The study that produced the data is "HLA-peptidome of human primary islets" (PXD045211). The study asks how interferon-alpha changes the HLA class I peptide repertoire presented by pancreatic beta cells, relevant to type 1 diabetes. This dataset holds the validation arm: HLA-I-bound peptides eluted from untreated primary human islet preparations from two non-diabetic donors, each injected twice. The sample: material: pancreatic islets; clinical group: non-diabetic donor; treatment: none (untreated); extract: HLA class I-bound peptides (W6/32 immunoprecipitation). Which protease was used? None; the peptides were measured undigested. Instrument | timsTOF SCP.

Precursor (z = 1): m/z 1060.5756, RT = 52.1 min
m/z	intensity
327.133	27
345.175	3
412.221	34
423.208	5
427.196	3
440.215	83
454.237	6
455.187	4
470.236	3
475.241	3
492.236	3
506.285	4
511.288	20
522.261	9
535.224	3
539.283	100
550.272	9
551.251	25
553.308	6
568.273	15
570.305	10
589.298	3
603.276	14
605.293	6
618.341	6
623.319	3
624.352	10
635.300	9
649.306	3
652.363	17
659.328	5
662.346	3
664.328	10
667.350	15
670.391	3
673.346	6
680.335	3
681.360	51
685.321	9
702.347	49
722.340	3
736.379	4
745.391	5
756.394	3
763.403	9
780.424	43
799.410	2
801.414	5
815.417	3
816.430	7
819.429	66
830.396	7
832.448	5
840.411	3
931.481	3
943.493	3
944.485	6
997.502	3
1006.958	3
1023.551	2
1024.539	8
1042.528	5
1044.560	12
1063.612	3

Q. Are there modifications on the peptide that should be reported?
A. No, nothing to report.

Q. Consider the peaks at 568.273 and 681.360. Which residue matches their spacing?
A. Gap of 113.087 observed, consistent with residue mass 113.084 for leucine or isoleucine (L/I).

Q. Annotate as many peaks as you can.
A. 819.429 -> y7, 454.237 -> b4, 568.273 -> b5, 681.360 -> b6, 780.424 -> b7, 943.493 -> b8, 801.414 -> y7-H2O, 550.272 -> b5-H2O, 551.251 -> b5-NH3, 664.328 -> b6-NH3, 763.403 -> b7-NH3, 327.133 -> PDN internal, 440.215 -> PDNI internal, 455.187 -> QPDN internal, 539.283 -> PDNIV internal, 702.347 -> PDNIVY internal

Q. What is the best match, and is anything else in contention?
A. IQPDNIVYV, 0.99

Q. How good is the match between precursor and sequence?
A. Error in ppm: +7.8 (calculated m/z 1060.5673).

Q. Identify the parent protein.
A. Signal recognition particle subunit SRP54 (SRP54, P61011), residues 212 to 220.